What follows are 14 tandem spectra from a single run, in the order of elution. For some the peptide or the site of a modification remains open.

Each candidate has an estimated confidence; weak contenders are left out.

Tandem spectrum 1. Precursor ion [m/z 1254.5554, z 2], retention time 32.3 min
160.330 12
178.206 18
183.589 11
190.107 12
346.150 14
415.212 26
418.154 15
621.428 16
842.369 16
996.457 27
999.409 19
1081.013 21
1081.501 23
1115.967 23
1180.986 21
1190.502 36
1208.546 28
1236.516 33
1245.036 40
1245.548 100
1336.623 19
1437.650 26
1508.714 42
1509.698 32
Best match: none found

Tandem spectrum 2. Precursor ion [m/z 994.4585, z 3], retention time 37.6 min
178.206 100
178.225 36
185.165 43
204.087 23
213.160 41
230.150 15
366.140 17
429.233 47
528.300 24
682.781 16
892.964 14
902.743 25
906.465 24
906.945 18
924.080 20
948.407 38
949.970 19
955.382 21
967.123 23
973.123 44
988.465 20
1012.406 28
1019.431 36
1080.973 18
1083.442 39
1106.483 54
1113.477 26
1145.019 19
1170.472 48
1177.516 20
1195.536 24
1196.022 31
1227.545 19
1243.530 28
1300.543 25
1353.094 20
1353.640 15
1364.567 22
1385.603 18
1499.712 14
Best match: LVTDVTKKEDSC(cam)QLGHSAGPC(cam)MGM(ox)TSR
Estimated probability: 45%
Also possible: LVTDVTKKEDSC(cam)QLGHSAGPC(cam)M(ox)GMTSR - 45%
Identified fragments for the first candidate:
| m/z | ion |
|---|---|
| 1106.483 | y(11)-CH4SO |
| 1170.472 | y(11) |
| 429.233 | b(4) |
| 973.123 | precursor-CH4SO^3 |
| 185.165 | a(2) |
| 213.160 | b(2) |
| 1083.442 | y(10) |
| 948.407 | y(9)-CH4SO |
| 1012.406 | y(9) |
| 1243.530 | y(12)-CH4SO |
| 906.465 | b(16)^2 |
| 528.300 | b(5) |
| 1195.536 | y(22)-CH4SO^2 |
| 1364.567 | y(13) |
| 955.382 | y(8) |
| 988.465 | precursor-H2O^3 |
| 949.970 | b(17)^2 |
| 1227.545 | y(22)^2 |
| 682.781 | y(13)^2 |

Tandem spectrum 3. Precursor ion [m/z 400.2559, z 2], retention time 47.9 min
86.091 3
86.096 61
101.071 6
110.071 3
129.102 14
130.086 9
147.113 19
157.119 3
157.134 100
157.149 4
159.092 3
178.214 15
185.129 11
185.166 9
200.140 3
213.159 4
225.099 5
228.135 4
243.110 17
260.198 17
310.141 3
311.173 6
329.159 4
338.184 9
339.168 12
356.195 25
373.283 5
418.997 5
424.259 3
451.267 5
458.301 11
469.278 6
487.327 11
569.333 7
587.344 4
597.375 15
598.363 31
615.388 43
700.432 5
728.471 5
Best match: AIQNLIK
Estimated probability: 95%
Also possible: none in contention
Chemical formula: C36H66N10O10 | Intensity explained: 74% | Backbone bonds with an ion: 6 of 6 | Residues the ladder does not order: none
Identified fragments:
| m/z | ion |
|---|---|
| 157.134 | a(2) |
| 86.096 | immonium L/I |
| 615.388 | y(5) |
| 598.363 | y(5)-NH3 |
| 356.195 | int(IQN) |
| 147.113 | y(1) |
| 243.110 | int(QN) |
| 260.198 | y(2) |
| 129.102 | y(1)-H2O |
| 185.129 | b(2) |
| 487.327 | y(4) |
| 130.086 | y(1)-NH3 |
| 469.278 | int(IQNL) |
| 101.071 | immonium Q |
| 373.283 | y(3) |
| 728.471 | y(6) |
| 228.135 | int(NL) |
| 200.140 | int(NL-CO) |

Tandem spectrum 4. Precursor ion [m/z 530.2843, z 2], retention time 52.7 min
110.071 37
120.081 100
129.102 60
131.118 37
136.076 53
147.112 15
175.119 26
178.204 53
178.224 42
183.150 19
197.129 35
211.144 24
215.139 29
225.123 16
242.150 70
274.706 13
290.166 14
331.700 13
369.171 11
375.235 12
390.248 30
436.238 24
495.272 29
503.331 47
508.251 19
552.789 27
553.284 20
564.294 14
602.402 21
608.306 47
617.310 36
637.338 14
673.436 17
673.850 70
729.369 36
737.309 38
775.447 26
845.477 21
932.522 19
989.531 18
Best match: no reliable match
Part of the spectrum fits: IQIEDGSGDAVLSRK (3+), giving y(1) 147.112, b(2) 242.150, y(3) 390.248, y(4) 503.331, y(5) 602.402, y(6) 673.436, y(9) 932.522, y(10) 989.531

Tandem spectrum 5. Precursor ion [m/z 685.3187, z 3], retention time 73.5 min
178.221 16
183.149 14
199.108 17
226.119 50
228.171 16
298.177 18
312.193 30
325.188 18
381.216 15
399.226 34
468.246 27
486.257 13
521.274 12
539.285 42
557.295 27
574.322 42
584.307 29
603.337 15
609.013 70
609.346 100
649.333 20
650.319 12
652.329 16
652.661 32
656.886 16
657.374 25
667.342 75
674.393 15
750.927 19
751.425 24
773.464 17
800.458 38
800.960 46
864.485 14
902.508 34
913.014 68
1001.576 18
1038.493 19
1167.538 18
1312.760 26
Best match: unassigned
Part of the spectrum fits: KVPQVSTPTLVEVSRNLGK (3+), giving b(2) 228.171, y(6) 674.393, y(7) 773.464, y(8) 902.508, y(9) 1001.576, y(12) 1312.760

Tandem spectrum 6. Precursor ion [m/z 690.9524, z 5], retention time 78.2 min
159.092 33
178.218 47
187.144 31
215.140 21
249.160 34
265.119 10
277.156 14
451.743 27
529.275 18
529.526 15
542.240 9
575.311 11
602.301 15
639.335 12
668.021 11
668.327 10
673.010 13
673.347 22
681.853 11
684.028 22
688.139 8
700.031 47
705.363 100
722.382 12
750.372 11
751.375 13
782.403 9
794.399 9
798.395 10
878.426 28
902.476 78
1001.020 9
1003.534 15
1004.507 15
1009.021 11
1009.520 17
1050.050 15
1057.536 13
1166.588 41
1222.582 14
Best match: not identified

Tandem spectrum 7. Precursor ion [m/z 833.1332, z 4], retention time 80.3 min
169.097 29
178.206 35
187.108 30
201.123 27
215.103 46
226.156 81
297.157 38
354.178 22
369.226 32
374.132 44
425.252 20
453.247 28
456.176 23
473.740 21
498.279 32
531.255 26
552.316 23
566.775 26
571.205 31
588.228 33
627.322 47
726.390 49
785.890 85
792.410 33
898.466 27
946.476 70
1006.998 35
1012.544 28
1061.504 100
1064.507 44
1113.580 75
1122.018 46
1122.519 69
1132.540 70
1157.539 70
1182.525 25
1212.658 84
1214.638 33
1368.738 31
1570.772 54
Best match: unknown

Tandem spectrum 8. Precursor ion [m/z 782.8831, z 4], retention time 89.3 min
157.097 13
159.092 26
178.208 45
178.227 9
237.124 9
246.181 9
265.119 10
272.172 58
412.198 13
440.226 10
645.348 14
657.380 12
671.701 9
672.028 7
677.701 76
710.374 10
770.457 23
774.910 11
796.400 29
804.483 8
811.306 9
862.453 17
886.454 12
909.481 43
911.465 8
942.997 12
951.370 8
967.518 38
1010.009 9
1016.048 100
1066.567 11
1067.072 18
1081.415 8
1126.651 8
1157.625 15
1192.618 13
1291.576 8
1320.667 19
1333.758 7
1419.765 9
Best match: YTC(cam)QGNSWTPPISNSLTC(cam)EKDSLTKLK
Estimated probability: 90%
Also possible: none in contention
Chemical formula: C134H214N36O46S2 | Intensity explained: 44% | Backbone bonds with an ion: 7 of 26 | Residues the ladder does not order: Y1-T2, C3-S7, P11-I12, S13-K20, D21-K27
Identified fragments:
| m/z | ion |
|---|---|
| 1016.048 | y(18)^2 |
| 677.701 | y(18)^3 |
| 967.518 | y(17)^2 |
| 159.092 | immonium W |
| 1067.072 | y(19)^2 M+1 |
| 862.453 | y(15)^2 |
| 645.348 | y(17)^3 |
| 1066.567 | y(19)^2 |
| 265.119 | b(2) |
| 811.306 | b(7) |
| 237.124 | a(2) |
| 804.483 | y(7) |
| 1081.415 | b(9)-NH3 |
Probable second peptide in the scan: RAPDLQDLPWQVK (2+), giving y(2) 246.181, b(4) 440.226, y(6) 770.457, b(7) 796.400, b(8) 909.481, b(10) 1192.618, b(11) 1320.667

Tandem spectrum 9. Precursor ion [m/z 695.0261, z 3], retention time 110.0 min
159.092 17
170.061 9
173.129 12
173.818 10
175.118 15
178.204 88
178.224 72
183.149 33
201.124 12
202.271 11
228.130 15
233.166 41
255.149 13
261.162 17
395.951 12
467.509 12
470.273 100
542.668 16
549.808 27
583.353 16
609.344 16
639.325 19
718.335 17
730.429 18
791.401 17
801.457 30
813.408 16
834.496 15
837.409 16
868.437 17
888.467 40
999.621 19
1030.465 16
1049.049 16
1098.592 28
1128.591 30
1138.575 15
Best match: unknown

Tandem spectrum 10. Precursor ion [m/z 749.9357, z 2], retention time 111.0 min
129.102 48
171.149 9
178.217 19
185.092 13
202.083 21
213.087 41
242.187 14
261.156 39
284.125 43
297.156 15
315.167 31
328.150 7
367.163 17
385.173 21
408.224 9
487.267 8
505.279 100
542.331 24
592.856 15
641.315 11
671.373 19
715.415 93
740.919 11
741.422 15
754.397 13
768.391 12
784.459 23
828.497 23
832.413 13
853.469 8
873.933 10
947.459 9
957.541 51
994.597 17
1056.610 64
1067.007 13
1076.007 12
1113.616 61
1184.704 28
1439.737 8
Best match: NSLKVEIPLPFGGK
Estimated probability: 99%
Also possible: none in contention
Chemical formula: C70H115N17O19 | Intensity explained: 65% | Backbone bonds with an ion: 9 of 13 | Residues the ladder does not order: N1-S2, P8-L9, G12-K14
Identified fragments:
| m/z | ion |
|---|---|
| 505.279 | y(5) |
| 715.415 | y(7) |
| 1056.610 | y(10) |
| 957.541 | y(9) |
| 129.102 | y(1)-H2O |
| 261.156 | y(3) |
| 315.167 | b(3) |
| 1184.704 | y(11) |
| 542.331 | b(5) |
| 784.459 | b(7) |
| 828.497 | y(8) |
| 202.083 | b(2) |
| 671.373 | b(6) |
| 994.597 | b(9) |
| 297.156 | b(3)-H2O |
| 741.422 | precursor-NH3^2 |
| 592.856 | y(11)^2 |
| 242.187 | int(LK) |
| 408.224 | y(4) |

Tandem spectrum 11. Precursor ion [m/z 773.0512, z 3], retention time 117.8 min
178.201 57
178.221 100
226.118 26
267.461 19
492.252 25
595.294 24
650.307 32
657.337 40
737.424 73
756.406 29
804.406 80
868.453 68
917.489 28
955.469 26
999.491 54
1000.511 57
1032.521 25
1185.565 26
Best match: (pyro)-QVGNKFFLTNGEMMTFDKVK
Estimated probability: 90%
Also possible: none in contention
Chemical formula: C105H161N25O30S2 | Intensity explained: 54% | Backbone bonds with an ion: 8 of 19 | Residues the ladder does not order: Q1-F6, G11-E12, T15-K20
Identified fragments:
| m/z | ion |
|---|---|
| 804.406 | b(7) |
| 737.424 | y(6) |
| 868.453 | y(7) |
| 999.491 | y(8) |
| 657.337 | b(6) |
| 650.307 | y(11)^2 |
| 917.489 | b(8) |
| 1185.565 | y(10) |
| 492.252 | b(5)-H2O |

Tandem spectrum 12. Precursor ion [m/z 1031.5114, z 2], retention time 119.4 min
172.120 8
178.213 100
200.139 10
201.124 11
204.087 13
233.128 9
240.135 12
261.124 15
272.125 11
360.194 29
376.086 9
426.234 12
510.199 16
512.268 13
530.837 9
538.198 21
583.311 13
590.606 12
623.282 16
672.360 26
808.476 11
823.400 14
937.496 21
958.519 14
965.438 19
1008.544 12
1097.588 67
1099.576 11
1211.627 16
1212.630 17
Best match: no peptide assigned

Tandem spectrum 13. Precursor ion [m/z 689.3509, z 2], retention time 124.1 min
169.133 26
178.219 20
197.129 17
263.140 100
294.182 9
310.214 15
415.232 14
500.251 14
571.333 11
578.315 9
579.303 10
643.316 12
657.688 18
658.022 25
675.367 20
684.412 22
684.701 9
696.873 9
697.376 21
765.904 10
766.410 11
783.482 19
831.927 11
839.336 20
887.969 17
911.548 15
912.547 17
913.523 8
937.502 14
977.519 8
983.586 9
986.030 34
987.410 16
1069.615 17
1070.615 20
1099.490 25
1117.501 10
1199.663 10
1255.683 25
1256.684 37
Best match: unidentified

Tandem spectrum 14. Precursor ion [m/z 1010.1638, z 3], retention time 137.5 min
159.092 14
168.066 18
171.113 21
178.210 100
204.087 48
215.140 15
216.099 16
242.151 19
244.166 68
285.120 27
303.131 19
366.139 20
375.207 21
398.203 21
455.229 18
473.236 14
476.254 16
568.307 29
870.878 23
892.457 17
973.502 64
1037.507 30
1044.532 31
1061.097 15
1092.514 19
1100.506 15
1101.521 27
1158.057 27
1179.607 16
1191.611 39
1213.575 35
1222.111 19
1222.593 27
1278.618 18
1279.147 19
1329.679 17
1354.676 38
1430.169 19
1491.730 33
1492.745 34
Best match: unassigned

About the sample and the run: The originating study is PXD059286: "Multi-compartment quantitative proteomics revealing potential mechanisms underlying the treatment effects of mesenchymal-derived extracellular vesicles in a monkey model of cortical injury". The sample under study is from Macaca mulatta. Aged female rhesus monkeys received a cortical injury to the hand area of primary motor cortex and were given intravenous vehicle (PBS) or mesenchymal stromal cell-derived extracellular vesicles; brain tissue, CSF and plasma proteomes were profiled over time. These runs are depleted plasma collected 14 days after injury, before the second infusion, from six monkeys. Digested with trypsin. Fragmentation by HCD; spectra measured on Orbitrap Fusion Lumos.